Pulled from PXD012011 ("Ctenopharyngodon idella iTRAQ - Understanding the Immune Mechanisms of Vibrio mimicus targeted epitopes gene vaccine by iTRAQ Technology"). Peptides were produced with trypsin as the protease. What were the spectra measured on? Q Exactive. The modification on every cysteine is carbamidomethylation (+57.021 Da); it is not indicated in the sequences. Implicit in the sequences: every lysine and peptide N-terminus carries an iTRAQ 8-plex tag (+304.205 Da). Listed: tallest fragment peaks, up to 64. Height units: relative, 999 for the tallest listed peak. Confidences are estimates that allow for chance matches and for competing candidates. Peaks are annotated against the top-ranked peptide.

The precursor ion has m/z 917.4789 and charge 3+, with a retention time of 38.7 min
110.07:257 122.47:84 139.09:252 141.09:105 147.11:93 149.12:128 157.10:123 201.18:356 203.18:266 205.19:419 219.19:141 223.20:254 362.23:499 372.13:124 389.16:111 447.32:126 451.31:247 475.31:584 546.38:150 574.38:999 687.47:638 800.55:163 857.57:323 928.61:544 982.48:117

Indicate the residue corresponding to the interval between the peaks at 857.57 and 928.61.
Here the gap is 71.04, a match for alanine (A) with its residue mass of 71.04.

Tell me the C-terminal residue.
The residue is lysine (K).

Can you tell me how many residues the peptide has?
The peptide has 19 residues.

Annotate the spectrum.
110.07 Imm-H
362.23 b1
372.13 int PCN
447.32 a2
451.31 y1
475.31 b2
546.38 a3
574.38 b3
687.47 b4
800.55 b5
857.57 b6
928.61 b7
982.48 y5

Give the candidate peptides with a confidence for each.
GLVILGAPCNQFGHQENCK
Certainty: 0.99
Other candidates: n/a

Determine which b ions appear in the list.
b1, b2, b3, b4, b5, b6 and b7.

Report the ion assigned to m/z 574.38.
The peak at m/z 574.38 belongs to b3, i.e. the first 3 residues (GLV), charge 1+.